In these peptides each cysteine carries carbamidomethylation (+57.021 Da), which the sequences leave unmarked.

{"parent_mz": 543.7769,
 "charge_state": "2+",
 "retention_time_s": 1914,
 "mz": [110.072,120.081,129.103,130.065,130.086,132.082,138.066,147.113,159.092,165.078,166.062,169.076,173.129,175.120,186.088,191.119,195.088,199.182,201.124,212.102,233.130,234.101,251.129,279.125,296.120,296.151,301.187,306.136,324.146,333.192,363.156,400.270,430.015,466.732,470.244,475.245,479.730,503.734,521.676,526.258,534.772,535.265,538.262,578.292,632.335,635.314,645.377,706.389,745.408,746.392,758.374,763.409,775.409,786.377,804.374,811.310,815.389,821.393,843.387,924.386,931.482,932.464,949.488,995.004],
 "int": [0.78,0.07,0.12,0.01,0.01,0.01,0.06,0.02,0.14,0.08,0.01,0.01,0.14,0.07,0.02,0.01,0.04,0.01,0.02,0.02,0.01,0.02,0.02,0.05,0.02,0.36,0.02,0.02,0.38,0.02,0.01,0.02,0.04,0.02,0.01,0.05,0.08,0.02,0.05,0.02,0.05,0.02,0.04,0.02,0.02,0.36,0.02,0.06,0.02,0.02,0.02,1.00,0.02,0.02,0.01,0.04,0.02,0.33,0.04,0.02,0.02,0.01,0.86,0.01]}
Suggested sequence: HWKNCLTK
Certainty: 85%
Alternatives: something else 15%
Mods: only the fixed ones | Formula: C48H75N15O12S | Matched intensity: 77% | Cleavages seen: 4 of 7 | Precursor neutral mass: 1085.539 Da | Stretches of unproven order: N4-T7
Assigned peaks:
110.072  imm(H)
129.103  y1-18
130.086  y1-17
147.113  y1
159.092  imm(W)
296.151  a2
306.136  b2-18
324.146  b2
466.732  y7-17(2+)
475.245  y7(2+)
534.772  precursor-18(2+)
535.265  precursor-17(2+)
635.314  y5
745.408  y6-18
746.392  y6-17
763.409  y6
821.393  b6-18
931.482  y7-18
932.464  y7-17
949.488  y7

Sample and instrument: This sample is of Homo sapiens origin. Method used for fragmentation: HCD.